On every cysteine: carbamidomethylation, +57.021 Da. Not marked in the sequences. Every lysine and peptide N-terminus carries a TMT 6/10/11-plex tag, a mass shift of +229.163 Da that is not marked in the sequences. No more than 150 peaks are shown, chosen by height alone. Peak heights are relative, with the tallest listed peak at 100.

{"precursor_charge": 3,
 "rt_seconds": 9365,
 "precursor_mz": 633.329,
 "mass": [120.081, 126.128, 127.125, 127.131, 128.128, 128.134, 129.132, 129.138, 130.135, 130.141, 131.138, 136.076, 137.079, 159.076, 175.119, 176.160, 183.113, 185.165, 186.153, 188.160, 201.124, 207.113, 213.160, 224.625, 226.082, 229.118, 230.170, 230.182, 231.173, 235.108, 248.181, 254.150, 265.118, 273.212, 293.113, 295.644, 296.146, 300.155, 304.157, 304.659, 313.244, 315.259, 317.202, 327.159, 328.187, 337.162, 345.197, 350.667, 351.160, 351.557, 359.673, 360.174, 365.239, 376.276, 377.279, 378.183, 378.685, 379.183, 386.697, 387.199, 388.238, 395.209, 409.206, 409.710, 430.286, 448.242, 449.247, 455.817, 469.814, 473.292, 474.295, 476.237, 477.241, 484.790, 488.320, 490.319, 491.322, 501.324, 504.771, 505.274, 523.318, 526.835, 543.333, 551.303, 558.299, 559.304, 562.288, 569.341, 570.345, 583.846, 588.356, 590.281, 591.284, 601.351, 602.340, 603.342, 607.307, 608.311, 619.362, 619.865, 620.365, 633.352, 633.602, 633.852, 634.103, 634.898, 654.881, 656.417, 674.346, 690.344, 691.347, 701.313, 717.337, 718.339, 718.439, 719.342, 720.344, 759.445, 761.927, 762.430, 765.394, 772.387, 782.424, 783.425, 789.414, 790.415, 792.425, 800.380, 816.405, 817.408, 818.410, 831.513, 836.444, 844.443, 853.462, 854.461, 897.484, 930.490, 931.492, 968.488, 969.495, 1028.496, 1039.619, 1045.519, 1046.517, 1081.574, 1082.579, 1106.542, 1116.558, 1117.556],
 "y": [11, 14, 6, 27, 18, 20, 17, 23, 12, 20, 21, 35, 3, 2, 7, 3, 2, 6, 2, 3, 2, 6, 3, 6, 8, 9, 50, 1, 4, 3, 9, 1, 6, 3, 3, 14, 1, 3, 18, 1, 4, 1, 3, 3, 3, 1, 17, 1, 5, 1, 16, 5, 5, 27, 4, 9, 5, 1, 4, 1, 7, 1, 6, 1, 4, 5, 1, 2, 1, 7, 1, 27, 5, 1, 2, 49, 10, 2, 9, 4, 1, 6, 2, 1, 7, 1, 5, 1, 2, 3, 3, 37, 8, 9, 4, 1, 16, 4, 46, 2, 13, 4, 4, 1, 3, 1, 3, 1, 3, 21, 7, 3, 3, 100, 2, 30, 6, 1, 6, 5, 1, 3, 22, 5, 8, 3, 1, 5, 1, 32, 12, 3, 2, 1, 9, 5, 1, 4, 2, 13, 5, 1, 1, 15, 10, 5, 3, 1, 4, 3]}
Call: DMNQVLDAYENK (99%)
PTMs: only the fixed ones; Chemical formula: C76[13C]8H134N18[15N]2O27S; Matched intensity: 75%; Cleavages seen: 11 of 11; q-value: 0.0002; Precursor neutral mass: 1896.965 Da
Peak annotations: tag reporter 126.128, tag reporter 127.125, tag reporter 127.131, tag reporter 128.128, tag reporter 128.134, tag reporter 129.132, tag reporter 129.138, tag reporter 130.135, tag reporter 130.141, tag reporter 131.138, Imm-Y 136.076, Imm-Y M+1 137.079, int VL-CO 185.165, int LD-CO 201.124, int AY-CO 207.113, int VL 213.160, int LD 229.118, whole tag 230.170, whole tag M+1 231.173, int AY 235.108, int YE-CO 265.118, int YE 293.113, int LDA 300.155, a1 317.202, int VLD 328.187, b1 345.197, y1 376.276, y1 M+1 377.279, a2 448.242, a2 M+1 449.247, y2-NH3 473.292, y2-NH3 M+1 474.295, b2 476.237, b2 M+1 477.241, y2 490.319, y2 M+1 491.322, a3 562.288, b3 590.281, b3 M+1 591.284, y3-H2O 601.351, y3-NH3 602.340, y3-NH3 M+1 603.342, y3 619.362, y3 M+1 620.365, a4 690.344, a4 M+1 691.347, b4-NH3 701.313, b4 718.339, b4 M+1 719.342, b4 M+2 720.344, y4-NH3 765.394, y4 782.424, y4 M+1 783.425, a5 789.414, a5 M+1 790.415, b5-NH3 800.380, b5 817.408, b5 M+1 818.410, y5 853.462, y5 M+1 854.461, b6 930.490, b6 M+1 931.492, y6 968.488, y6 M+1 969.495, b7-NH3 1028.496, b7 1045.519, b7 M+1 1046.517, y7 1081.574, y7 M+1 1082.579, b8 1116.558, b8 M+1 1117.556

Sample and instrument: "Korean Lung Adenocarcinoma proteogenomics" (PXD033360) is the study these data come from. Material from Homo sapiens was analysed. enzyme=trypsin. Instrument used: Q Exactive. Fragmentation used: HCD.